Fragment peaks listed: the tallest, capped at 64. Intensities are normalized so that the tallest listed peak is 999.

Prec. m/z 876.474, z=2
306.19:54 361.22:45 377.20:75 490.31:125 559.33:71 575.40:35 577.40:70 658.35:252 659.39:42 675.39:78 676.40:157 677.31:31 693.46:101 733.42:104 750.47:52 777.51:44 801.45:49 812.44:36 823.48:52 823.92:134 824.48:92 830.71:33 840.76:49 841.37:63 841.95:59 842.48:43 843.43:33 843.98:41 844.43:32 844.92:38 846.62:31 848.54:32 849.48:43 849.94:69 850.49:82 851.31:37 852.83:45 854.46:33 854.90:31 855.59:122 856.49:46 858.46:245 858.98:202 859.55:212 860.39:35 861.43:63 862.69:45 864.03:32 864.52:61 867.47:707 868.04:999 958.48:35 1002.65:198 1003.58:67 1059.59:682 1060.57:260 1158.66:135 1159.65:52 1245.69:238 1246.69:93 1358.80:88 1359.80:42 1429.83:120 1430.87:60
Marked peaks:
361.22: y3 +SVR
575.40: y5 +TL
777.51: y7 +TT
1002.65: y9 +PQ
1059.59: y10 +G
1158.66: y11 +V
1245.69: y12 +S
1358.80: y13 +L
1429.83: y14 +A
812.44: y15(2+) +H[Carbamidomethyl]
693.46: b6
750.47: b7 +G
658.35: y6-H2O
306.19: b2-NH3
377.20: b3-NH3
490.31: b4-NH3
577.40: b5-NH3
675.39: b6-H2O
733.42: b7-NH3
958.48: b9-NH3
676.40: y6 or b6-NH3
867.47: precursor-H2O(2+)
1003.58: y9 13C
1060.57: y10 13C
1246.69: y12 13C
1359.80: y13 13C
1430.87: y14 13C
Best match: QH[Carbamidomethyl]ALSVGPQTTTLSVR
Confidence: 0.70

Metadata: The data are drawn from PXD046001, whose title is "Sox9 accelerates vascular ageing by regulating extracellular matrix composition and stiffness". The origin of the sample is Homo sapiens. Sample conditions: strain: primary aortic vascular smooth muscle cells; material: decellularized extracellular matrix; genotype: control; treatment: EGFP control adenovirus; cell state: young (early passage). Cleavage enzyme: trypsin. Spectra from Orbitrap Fusion Lumos. Expect fragment mass errors of up to 0.5 m/z.